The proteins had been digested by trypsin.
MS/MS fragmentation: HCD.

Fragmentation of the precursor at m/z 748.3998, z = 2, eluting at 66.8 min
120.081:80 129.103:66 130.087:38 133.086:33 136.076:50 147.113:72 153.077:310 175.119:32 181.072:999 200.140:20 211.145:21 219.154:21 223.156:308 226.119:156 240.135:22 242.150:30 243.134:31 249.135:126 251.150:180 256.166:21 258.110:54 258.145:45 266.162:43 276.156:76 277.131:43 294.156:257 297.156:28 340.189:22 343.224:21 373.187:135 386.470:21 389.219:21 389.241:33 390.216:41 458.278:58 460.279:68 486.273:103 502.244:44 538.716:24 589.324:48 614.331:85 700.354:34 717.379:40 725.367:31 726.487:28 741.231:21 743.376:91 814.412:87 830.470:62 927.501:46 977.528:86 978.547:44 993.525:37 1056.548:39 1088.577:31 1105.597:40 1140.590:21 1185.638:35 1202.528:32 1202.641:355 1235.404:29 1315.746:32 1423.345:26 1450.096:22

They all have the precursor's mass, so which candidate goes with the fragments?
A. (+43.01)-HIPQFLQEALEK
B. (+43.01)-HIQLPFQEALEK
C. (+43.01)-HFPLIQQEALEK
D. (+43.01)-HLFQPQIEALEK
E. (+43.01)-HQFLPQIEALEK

A, i.e. (+43.01)-HIPQFLQEALEK. b and y ion matches: 14 for A, 11 for B, 9 for C, 11 for D and 9 for E.

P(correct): 99%
What each peak is: immonium F 120.081, y(1)-H2O 129.103, y(1)-NH3 130.087, y(1) 147.113, a(1) 153.077, b(1) 181.072, int. IP 211.145, int. PQ 226.119, int. LQ 242.150, int. LE 243.134, int. QE 258.110, y(2)-H2O 258.145, a(2) 266.162, y(2) 276.156, b(2) 294.156, int. PQF 373.187, int. QFL 389.219, y(3) 389.241, b(6)²⁺ 390.216, y(4) 460.279, int. IPQF 486.273, b(4)-NH3 502.244, y(5) 589.324, int. PQFLQ 614.331, y(6)-NH3 700.354, y(6) 717.379, int. PQFLQE 743.376, y(7) 830.470, y(8) 977.528, y(9)-NH3 1088.577, y(9) 1105.597, y(10)-NH3 1185.638, y(10) 1202.641, y(11) 1315.746